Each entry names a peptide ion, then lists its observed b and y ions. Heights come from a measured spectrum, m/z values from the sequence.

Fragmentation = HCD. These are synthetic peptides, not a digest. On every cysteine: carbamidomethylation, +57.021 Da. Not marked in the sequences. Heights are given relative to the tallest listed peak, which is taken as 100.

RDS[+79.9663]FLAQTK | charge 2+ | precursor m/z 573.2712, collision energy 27
147.113 = 45 [y1]
248.160 = 100 [y2]
272.135 = 52 [b2]
350.147 = 5 [b5 2+]
376.219 = 22 [y3]
385.665 = 10 [b6 2+]
439.134 = 14 [b3]
447.256 = 41 [y4]
449.695 = 2 [b7 2+]
500.218 = 11 [b8 2+]
560.340 = 13 [y5]
586.202 = 3 [b4]
699.286 = 47 [b5]
707.409 = 34 [y6]
770.323 = 48 [b6]
874.407 = 16 [y7]
898.382 = 60 [b7]
999.430 = 10 [b8]

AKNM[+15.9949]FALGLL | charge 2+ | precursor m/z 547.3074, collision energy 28
132.102 = 45 [y1]
200.139 = 6 [b2]
245.186 = 24 [y2]
302.207 = 13 [y3]
396.707 = 3 [b7 2+]
415.292 = 10 [y4]
425.218 = 42 [b8 2+]
461.218 = 6 [b4]
481.760 = 41 [b9 2+]
486.329 = 5 [y5]
608.286 = 10 [b5]
633.397 = 4 [y6]
679.323 = 13 [b6]
792.407 = 43 [b7]
849.429 = 100 [b8]
894.475 = 5 [y8]
962.513 = 58 [b9]

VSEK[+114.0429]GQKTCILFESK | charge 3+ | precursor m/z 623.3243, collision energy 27
147.113 = 10 [y1]
187.108 = 8 [b2]
234.145 = 17 [y2]
363.187 = 4 [y3]
436.235 = 4 [b7 2+]
510.256 = 11 [y4]
558.288 = 5 [b4]
563.302 = 4 [y9 2+]
566.774 = 3 [b9 2+]
623.316 = 100 [b10 2+]
655.842 = 20 [y11 2+]
736.424 = 8 [y6]
743.368 = 3 [b6]
776.911 = 22 [y12 2+]
817.914 = 14 [b13 2+]
841.433 = 23 [y13 2+]
871.463 = 11 [b7]
884.949 = 62 [y14 2+]
896.455 = 8 [y7]
997.502 = 11 [y8]

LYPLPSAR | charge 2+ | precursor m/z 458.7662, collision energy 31
175.119 = 4 [y1]
215.624 = 7 [y4 2+]
277.155 = 7 [b2]
320.692 = 11 [y6 2+]
333.188 = 2 [y3]
402.224 = 2 [y7 2+]
430.241 = 98 [y4]
543.325 = 10 [y5]
640.378 = 100 [y6]

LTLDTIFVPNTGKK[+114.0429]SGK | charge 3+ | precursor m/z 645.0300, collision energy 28
147.113 = 8 [y1]
215.139 = 46 [b2]
443.250 = 11 [b4]
467.259 = 3 [y8 2+]
515.786 = 76 [y9 2+]
533.304 = 5 [y4]
544.298 = 9 [b5]
565.320 = 27 [y10 2+]
638.854 = 53 [y11 2+]
657.382 = 6 [b6]
695.396 = 37 [y12 2+]
745.920 = 40 [y13 2+]
803.433 = 62 [y14 2+]
859.975 = 76 [y15 2+]
893.989 = 3 [b16 2+]
910.499 = 29 [y16 2+]
933.511 = 4 [y8]
1030.564 = 100 [y9]
1129.632 = 12 [y10]
1276.701 = 12 [y11]

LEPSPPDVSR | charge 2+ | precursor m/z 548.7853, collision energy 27
243.134 = 15 [b2]
287.153 = 1 [y5 2+]
335.680 = 100 [y6 2+]
361.219 = 3 [y3]
379.196 = 4 [y7 2+]
427.722 = 93 [y8 2+]
573.299 = 7 [y5]
670.352 = 27 [y6]
757.384 = 8 [y7]
854.437 = 41 [y8]

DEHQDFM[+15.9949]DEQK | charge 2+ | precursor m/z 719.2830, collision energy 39
147.113 = 50 [y1]
245.077 = 24 [b2]
275.171 = 28 [y2]
313.114 = 1 [b5 2+]
382.136 = 100 [b3]
386.648 = 1 [b6 2+]
404.214 = 15 [y3]
460.166 = 1 [b7 2+]
510.194 = 47 [b4]
519.241 = 19 [y4]
597.248 = 8 [y9 2+]
625.221 = 65 [b5]
666.276 = 6 [y5]
772.290 = 40 [b6]
813.345 = 7 [y6]
919.325 = 10 [b7]
928.372 = 7 [y7]
1034.352 = 10 [b8]
1056.430 = 3 [y8]
1163.395 = 3 [b9]

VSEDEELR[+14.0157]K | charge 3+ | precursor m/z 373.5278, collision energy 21
187.108 = 2 [b2]
344.703 = 2 [y5 2+]
402.217 = 5 [y6 2+]
430.314 = 1 [y3]
466.738 = 14 [y7 2+]
510.254 = 100 [y8 2+]
559.356 = 1 [y4]
688.399 = 1 [y5]
803.426 = 4 [y6]

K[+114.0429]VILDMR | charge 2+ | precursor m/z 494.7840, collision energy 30
175.119 = 8 [y1]
306.159 = 83 [y2]
342.214 = 16 [b2]
421.186 = 12 [y3]
455.298 = 13 [b3]
534.270 = 28 [y4]
568.382 = 3 [b4]
647.354 = 100 [y5]
683.409 = 11 [b5]
746.423 = 25 [y6]

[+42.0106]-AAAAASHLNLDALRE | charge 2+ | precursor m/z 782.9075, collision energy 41
185.092 = 80 [b2]
256.129 = 100 [b3]
304.162 = 5 [y2]
327.166 = 57 [b4]
398.203 = 15 [b5]
417.246 = 4 [y3]
485.235 = 4 [b6]
488.283 = 55 [y4]
540.793 = 6 [y9 2+]
584.309 = 2 [y10 2+]
603.310 = 9 [y5]
622.294 = 3 [b7]
655.347 = 1 [y12 2+]
716.394 = 7 [y6]
726.384 = 1 [y14 2+]
735.378 = 2 [b8]
830.437 = 25 [y7]
849.421 = 1 [b9]
943.521 = 28 [y8]
1077.532 = 1 [b11]
1080.580 = 11 [y9]
1167.612 = 13 [y10]
1238.649 = 10 [y11]
1309.686 = 7 [y12]
1380.723 = 2 [y13]